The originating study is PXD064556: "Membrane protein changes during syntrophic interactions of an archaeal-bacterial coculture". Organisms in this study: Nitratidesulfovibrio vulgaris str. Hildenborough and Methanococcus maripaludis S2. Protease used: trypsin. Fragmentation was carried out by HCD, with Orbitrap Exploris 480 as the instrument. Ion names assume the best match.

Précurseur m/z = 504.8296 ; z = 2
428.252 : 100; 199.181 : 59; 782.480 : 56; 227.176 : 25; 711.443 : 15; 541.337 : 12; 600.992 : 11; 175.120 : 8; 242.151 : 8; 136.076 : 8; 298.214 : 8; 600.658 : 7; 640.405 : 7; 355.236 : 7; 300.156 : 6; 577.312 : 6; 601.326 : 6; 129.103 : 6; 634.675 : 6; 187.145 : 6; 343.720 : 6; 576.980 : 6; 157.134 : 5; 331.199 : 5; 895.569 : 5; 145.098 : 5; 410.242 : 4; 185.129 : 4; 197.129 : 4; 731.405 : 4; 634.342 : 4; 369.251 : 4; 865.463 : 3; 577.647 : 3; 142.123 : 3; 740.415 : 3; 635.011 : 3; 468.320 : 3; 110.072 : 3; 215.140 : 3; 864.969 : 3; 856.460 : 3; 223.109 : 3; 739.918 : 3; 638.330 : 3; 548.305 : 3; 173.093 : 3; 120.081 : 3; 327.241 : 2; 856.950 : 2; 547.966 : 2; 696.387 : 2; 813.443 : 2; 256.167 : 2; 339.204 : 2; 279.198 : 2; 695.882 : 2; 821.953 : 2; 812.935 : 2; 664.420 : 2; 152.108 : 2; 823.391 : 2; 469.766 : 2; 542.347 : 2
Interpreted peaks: [(331.199, "y3"), (428.252, "y4"), (541.337, "y5"), (640.405, "y6"), (711.443, "y7"), (782.480, "y8"), (895.569, "y9"), (227.176, "b2"), (298.214, "b3"), (369.251, "b4"), (468.320, "b5"), (129.103, "y1-H2O"), (410.242, "y4-H2O"), (199.181, "a2"), (157.134, "IA-CO internal"), (185.129, "IA internal"), (242.151, "AAV internal"), (256.167, "IAA internal"), (355.236, "IAAV internal")]
Potential peptides: {"IIAAVIPPSK": "99%"}
Modified residues: none
Formula: C48H85N11O12
Monoisotopic mass: 1007.6379 Da
Share of listed intensity explained: 67%
Cleavages seen: 7 of 9
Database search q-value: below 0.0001
Protein match: Methyl coenzyme M reductase, component A2 (atwA, Q6LZK7)
Protein positions: 330-339
Taxon: Methanococcus maripaludis
Neutral mass: 1007.645 Da